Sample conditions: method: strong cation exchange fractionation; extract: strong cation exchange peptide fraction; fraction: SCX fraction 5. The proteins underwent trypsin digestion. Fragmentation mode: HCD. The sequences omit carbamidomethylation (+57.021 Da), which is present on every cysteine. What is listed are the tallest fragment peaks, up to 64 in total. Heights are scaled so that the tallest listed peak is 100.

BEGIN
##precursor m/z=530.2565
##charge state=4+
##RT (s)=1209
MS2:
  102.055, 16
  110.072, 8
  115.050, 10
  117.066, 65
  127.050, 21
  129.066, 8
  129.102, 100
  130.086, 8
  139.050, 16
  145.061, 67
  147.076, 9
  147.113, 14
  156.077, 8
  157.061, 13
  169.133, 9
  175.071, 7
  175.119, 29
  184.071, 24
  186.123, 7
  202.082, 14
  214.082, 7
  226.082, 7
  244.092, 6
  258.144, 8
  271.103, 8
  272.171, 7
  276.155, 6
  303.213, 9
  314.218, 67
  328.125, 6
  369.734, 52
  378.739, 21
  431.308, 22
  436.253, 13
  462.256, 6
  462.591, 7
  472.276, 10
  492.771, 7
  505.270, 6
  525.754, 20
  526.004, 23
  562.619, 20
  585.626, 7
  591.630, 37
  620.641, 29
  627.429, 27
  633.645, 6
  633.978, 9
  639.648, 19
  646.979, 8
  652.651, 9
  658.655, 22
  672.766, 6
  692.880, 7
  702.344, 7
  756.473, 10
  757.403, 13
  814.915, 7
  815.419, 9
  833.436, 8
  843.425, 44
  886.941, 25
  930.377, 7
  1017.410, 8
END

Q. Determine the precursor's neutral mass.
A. 2116.997 Da, i.e. (m/z − 1.00728) × 4.

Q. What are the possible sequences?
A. GSGGSSGDELREDDEPVKKR - 0.99

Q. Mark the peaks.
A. imm. E 102.055 | internal GG 115.050 | a_2 117.066 | b_2-H2O 127.050 | b_2 145.061 | internal SS-CO 147.076 | internal SS-H2O 157.061 | internal SS 175.071 | y_1 175.119 | b_3-H2O 184.071 | b_3 202.082 | y_2 303.213 | y_5++ 314.218 | b_5-H2O 328.125 | y_6-H2O++ 369.734 | y_6++ 378.739 | y_3 431.308 | y_7++ 436.253 | y_11+++ 462.256 | y_11+++ iso1 462.591 | y_12+++ 505.270 | prec-H2O++++ 525.754 | prec-NH3++++ 526.004 | y_14+++ 562.619 | y_15+++ 591.630 | y_16+++ 620.641 | y_5 627.429 | y_17+++ 639.648 | y_18+++ 658.655 | b_14-H2O++ 672.766 | y_11++ 692.880 | y_6 756.473 | y_12++ 757.403 | y_13++ 814.915 | y_13++ iso1 815.419 | y_14++ 843.425 | y_15++ 886.941